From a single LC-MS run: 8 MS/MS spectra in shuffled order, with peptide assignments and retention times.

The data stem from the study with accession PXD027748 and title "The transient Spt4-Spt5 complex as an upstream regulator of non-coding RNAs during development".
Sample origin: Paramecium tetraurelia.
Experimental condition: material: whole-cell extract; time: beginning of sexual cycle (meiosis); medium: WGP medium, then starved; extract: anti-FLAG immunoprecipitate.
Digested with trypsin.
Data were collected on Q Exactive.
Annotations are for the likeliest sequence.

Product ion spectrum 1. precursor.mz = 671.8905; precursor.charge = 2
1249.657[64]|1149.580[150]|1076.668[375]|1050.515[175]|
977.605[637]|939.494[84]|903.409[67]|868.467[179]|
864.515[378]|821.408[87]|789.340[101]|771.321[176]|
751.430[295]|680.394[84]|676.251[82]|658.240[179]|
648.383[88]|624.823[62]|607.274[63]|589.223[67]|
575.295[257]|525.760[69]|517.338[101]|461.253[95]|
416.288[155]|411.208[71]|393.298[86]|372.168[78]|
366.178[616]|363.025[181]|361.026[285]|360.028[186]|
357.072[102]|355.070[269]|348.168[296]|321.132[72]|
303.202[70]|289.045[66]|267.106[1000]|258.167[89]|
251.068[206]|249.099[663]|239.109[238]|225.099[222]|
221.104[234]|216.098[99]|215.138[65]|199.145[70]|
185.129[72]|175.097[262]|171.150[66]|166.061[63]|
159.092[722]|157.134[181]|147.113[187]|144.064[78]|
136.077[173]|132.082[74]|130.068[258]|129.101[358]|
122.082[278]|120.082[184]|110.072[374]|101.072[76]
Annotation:
| m/z | ion |
|---|---|
| 110.07 | imm(H) |
| 129.10 | y1-H2O |
| 136.08 | imm(Y) |
| 147.11 | y1 |
| 157.13 | LA-CO internal |
| 185.13 | LA internal |
| 215.14 | TL internal |
| 239.11 | a2 |
| 249.10 | b2-H2O |
| 267.11 | b2 |
| 303.20 | y3 |
| 348.17 | b3-H2O |
| 366.18 | b3 |
| 416.29 | y4 |
| 461.25 | b4-H2O |
| 517.34 | y5 |
| 680.39 | y6 |
| 751.43 | y7 |
| 864.52 | y8 |
| 977.61 | y9 |
| 1076.67 | y10 |
Likeliest peptide: EHVLLAYTLGVK (99%)
Elution time: 88.2 minutes

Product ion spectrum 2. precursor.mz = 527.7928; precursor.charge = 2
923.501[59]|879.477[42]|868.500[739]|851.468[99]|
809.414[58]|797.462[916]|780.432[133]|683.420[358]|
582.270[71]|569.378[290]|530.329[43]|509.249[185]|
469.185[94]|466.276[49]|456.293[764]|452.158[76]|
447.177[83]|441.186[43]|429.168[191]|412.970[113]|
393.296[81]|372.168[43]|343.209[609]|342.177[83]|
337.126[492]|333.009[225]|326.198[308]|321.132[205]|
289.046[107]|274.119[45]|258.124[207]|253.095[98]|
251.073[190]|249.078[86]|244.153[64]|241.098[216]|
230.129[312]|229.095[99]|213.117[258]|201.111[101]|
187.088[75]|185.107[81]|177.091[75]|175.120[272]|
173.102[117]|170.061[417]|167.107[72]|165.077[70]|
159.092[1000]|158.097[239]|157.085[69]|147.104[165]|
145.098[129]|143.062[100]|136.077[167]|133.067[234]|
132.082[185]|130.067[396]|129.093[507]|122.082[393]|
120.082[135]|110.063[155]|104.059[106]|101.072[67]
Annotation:
| m/z | ion |
|---|---|
| 159.09 | imm(W) |
| 175.12 | y1 |
| 229.10 | NN internal |
| 230.13 | a2 |
| 258.12 | b2 |
| 342.18 | NNI internal |
| 343.21 | y3 |
| 372.17 | b3 |
| 456.29 | y4 |
| 469.19 | b4-NH3 |
| 569.38 | y5 |
| 582.27 | b5-NH3 |
| 683.42 | y6 |
| 780.43 | y7-NH3 |
| 797.46 | y7 |
| 851.47 | y8-NH3 |
| 868.50 | y8 |
Likeliest peptide: WANNILPAR (99%)
Elution time: 70.2 minutes

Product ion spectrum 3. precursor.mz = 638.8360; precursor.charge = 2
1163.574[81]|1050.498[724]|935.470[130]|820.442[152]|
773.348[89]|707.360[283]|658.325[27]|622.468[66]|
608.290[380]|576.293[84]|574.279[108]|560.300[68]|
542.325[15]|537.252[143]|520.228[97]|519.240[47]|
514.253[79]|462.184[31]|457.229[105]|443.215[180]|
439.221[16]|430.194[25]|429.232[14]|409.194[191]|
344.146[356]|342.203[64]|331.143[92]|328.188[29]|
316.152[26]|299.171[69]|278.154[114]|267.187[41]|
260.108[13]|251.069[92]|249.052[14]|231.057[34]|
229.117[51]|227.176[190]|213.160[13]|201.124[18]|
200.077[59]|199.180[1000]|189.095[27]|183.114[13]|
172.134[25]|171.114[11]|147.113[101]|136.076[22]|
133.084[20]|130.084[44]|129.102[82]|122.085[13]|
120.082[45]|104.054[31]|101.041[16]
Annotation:
| m/z | ion |
|---|---|
| 104.05 | imm(M) |
| 129.10 | y1-H2O |
| 130.08 | y1-NH3 |
| 147.11 | y1 |
| 171.11 | VA internal |
| 199.18 | a2 |
| 201.12 | ID-CO internal |
| 213.16 | LV internal |
| 227.18 | b2 |
| 229.12 | ID internal |
| 260.11 | QM internal |
| 278.15 | y2 |
| 299.17 | VAQ internal |
| 328.19 | DLV internal |
| 331.14 | AQM internal |
| 342.20 | b3 |
| 344.15 | IDD internal |
| 409.19 | y3 |
| 429.23 | a4 |
| 439.22 | b4-H2O |
| 443.22 | DDLV internal |
| 457.23 | b4 |
| 462.18 | AQMM internal |
| 519.24 | y4-H2O |
| 520.23 | y4-NH3 |
| 537.25 | y4 |
| 608.29 | y5 |
| 707.36 | y6 |
| 820.44 | y7 |
| 935.47 | y8 |
| 1050.50 | y9 |
| 1163.57 | y10 |
Likeliest peptide: LIDDLVAQMMK (99%)
Elution time: 114.5 minutes

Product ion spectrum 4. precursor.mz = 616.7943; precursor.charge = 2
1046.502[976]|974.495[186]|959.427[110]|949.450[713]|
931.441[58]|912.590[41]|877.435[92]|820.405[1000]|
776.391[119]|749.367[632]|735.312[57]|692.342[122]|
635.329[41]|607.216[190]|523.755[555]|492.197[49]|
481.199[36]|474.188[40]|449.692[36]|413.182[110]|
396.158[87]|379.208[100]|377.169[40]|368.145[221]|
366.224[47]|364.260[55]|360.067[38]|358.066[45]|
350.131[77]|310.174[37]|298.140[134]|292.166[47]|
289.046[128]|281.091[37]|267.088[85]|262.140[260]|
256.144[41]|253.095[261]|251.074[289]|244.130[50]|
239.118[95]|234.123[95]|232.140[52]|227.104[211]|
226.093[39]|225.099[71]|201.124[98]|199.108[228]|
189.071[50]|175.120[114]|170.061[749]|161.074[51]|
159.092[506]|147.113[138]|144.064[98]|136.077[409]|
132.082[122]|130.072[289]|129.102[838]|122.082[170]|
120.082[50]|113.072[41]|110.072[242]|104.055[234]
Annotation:
| m/z | ion |
|---|---|
| 120.08 | imm(F) |
| 159.09 | imm(W) |
| 175.12 | y1 |
| 199.11 | PE-CO internal |
| 227.10 | PE internal |
| 232.14 | y2 |
| 256.14 | a2 |
| 298.14 | PEA internal |
| 379.21 | y3 |
| 413.18 | b3 |
| 523.76 | y10^2+ |
| 635.33 | y5 |
| 692.34 | y6 |
| 749.37 | y7 |
| 820.41 | y8 |
| 931.44 | y9-H2O |
| 949.45 | y9 |
| 1046.50 | y10 |
Likeliest peptide: WPEAGGQQFGR (99%)
Elution time: 60.6 minutes

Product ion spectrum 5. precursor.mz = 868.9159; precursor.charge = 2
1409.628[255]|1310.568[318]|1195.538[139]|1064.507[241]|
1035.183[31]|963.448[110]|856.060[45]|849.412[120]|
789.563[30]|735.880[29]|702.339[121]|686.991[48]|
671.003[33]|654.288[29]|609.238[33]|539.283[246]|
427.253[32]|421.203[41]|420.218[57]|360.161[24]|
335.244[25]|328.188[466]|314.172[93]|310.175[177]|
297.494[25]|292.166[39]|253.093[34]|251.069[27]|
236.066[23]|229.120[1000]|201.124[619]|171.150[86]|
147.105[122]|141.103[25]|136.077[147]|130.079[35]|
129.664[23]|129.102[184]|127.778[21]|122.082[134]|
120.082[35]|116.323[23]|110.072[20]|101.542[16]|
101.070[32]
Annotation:
| m/z | ion |
|---|---|
| 101.07 | imm(Q) |
| 120.08 | imm(F) |
| 129.10 | y1-H2O |
| 136.08 | imm(Y) |
| 201.12 | a2 |
| 229.12 | b2 |
| 292.17 | y2-H2O |
| 310.18 | y2 |
| 314.17 | VVD internal |
| 328.19 | b3 |
| 421.20 | y3-NH3 |
| 427.25 | b4 |
| 539.28 | y4 |
| 702.34 | y5 |
| 849.41 | y6 |
| 963.45 | y7 |
| 1064.51 | y8 |
| 1195.54 | y9 |
| 1310.57 | y10 |
| 1409.63 | y11 |
Likeliest peptide: DLVVDMTNFYTQYK (99%)
Elution time: 116.4 minutes

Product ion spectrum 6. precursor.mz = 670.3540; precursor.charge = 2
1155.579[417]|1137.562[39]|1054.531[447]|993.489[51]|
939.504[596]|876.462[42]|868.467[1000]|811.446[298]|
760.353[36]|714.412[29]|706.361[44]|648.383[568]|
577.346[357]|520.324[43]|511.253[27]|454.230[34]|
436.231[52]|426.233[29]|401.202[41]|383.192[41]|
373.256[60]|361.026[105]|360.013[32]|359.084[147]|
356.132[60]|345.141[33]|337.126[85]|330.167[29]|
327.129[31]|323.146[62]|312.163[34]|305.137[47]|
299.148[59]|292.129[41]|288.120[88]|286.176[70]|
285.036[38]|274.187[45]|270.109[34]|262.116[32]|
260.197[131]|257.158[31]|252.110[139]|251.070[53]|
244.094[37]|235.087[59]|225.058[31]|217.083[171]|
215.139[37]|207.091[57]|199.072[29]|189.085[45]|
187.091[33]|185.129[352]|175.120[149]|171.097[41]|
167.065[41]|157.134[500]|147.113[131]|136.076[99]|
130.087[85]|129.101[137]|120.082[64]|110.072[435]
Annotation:
| m/z | ion |
|---|---|
| 120.08 | imm(F) |
| 136.08 | imm(Y) |
| 157.13 | a2 |
| 175.12 | y1 |
| 185.13 | b2 |
| 189.09 | TD-CO internal |
| 199.07 | TD-H2O internal |
| 215.14 | LT internal |
| 217.08 | TD internal |
| 244.09 | DAG internal |
| 257.16 | y2-NH3 |
| 270.11 | TDA-H2O internal |
| 274.19 | y2 |
| 286.18 | b3 |
| 288.12 | TDA internal |
| 292.13 | AGY internal |
| 330.17 | LTD internal |
| 345.14 | TDAG internal |
| 373.26 | y3 |
| 383.19 | b4-H2O |
| 401.20 | b4 |
| 454.23 | b5-H2O |
| 511.25 | b6-H2O |
| 520.32 | y4 |
| 577.35 | y5 |
| 648.38 | y6 |
| 811.45 | y7 |
| 868.47 | y8 |
| 939.50 | y9 |
| 1054.53 | y10 |
| 1137.56 | y11-H2O |
| 1155.58 | y11 |
Likeliest peptide: ALTDAGYAGFVVR (99%)
Further peaks fit a co-eluting peptide: HNAIVGNIGHFDNEIDIK [z=3] - y1 147.11, b2 252.11, y2 260.20, b3 323.15, b4 436.23, b7 706.36, b9 876.46, y8 993.49
Elution time: 84.7 minutes

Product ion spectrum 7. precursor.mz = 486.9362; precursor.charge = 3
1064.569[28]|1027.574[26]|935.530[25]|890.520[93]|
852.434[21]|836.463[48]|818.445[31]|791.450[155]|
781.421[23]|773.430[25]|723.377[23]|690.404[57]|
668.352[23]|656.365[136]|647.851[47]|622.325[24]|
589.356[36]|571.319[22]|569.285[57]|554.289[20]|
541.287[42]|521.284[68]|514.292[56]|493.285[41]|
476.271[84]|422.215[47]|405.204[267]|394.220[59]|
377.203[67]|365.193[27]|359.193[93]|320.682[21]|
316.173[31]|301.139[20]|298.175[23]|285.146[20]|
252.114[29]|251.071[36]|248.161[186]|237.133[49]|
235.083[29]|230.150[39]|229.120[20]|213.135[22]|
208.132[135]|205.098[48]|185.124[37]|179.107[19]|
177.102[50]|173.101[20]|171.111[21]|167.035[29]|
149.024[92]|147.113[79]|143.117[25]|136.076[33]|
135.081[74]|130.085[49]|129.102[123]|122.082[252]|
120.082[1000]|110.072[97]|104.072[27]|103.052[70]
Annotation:
| m/z | ion |
|---|---|
| 110.07 | imm(H) |
| 120.08 | imm(F) |
| 129.10 | y1-H2O |
| 130.09 | y1-NH3 |
| 143.12 | GL-CO internal |
| 147.11 | y1 |
| 171.11 | GL internal |
| 177.10 | a2 |
| 205.10 | b2 |
| 229.12 | VE internal |
| 230.15 | y2-H2O |
| 237.13 | HV internal |
| 248.16 | y2 |
| 285.15 | b5^2+ |
| 359.19 | y3-H2O |
| 365.19 | LNH internal |
| 377.20 | y3 |
| 422.22 | GLNH internal |
| 476.27 | y4 |
| 514.29 | y9^2+ |
| 541.29 | a5 |
| 569.29 | b5 |
| 571.32 | y10^2+ |
| 589.36 | y5 |
| 647.85 | b12-H2O^2+ |
| 656.37 | y12^2+ |
| 668.35 | b6 |
| 690.40 | y6 |
| 791.45 | y7 |
| 852.43 | b8-H2O |
| 890.52 | y8 |
| 1027.57 | y9 |
Likeliest peptide: FGLNHVTTLVETK (99%)
Elution time: 76.0 minutes

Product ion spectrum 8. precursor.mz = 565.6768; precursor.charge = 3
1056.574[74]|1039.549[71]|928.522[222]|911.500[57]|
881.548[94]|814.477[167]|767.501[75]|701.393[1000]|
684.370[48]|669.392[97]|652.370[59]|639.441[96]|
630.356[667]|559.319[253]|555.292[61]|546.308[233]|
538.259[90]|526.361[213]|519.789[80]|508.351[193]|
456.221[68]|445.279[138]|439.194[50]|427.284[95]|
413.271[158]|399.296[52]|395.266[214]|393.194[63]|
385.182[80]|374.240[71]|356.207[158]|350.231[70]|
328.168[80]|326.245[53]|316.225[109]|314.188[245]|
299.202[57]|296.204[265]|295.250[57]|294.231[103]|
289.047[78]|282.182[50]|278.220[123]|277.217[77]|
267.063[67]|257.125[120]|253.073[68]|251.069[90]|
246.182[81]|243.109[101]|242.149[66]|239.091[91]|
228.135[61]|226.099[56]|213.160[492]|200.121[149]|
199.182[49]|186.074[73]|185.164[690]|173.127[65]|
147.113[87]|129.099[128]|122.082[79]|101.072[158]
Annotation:
| m/z | ion |
|---|---|
| 101.07 | imm(Q) |
| 147.11 | y1 |
| 185.16 | a2 |
| 213.16 | b2 |
| 228.14 | NL internal |
| 242.15 | LQ internal |
| 243.11 | QN internal |
| 246.18 | y2 |
| 257.13 | AAN internal |
| 326.25 | b3 |
| 374.24 | y3 |
| 385.18 | ANAQ internal |
| 395.27 | b4-H2O |
| 413.27 | b4 |
| 445.28 | y4 |
| 508.35 | b5-H2O |
| 526.36 | b5 |
| 559.32 | y5 |
| 630.36 | y6 |
| 639.44 | b6 |
| 684.37 | y7-NH3 |
| 701.39 | y7 |
| 767.50 | b7 |
| 814.48 | y8 |
| 881.55 | b8 |
| 911.50 | y9-NH3 |
| 928.52 | y9 |
| 1039.55 | y10-NH3 |
| 1056.57 | y10 |
Likeliest peptide: IVLSLLQNLAANAQVK (99%)
Elution time: 124.8 minutes